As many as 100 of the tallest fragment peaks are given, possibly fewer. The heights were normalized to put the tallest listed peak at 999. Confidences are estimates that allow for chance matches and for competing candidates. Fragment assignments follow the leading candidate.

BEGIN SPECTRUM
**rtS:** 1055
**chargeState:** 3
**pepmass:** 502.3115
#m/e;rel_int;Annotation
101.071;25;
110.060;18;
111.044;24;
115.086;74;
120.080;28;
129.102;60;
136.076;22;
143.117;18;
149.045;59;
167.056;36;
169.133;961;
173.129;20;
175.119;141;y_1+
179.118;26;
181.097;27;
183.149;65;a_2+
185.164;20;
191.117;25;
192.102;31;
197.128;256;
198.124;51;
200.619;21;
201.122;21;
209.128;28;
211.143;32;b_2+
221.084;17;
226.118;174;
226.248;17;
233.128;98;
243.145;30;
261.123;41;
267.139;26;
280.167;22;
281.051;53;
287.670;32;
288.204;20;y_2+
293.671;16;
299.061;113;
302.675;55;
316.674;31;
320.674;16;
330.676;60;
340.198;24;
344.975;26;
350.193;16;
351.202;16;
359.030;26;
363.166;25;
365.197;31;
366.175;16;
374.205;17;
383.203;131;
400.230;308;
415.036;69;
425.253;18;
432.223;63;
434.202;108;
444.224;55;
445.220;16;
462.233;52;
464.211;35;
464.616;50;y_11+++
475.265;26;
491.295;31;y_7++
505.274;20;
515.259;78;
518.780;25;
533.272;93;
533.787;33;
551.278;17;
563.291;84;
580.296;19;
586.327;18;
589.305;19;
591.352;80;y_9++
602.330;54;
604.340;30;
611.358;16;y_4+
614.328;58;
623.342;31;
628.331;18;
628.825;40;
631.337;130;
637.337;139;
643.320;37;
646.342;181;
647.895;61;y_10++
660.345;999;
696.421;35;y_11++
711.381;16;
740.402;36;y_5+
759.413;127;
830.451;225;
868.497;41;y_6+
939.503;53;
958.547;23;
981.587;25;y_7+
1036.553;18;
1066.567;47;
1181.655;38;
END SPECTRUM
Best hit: LPLSILKEK(+58.01)HLR
How sure: low

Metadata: Digestion was done with trypsin. Instrument used: Orbitrap Exploris 480.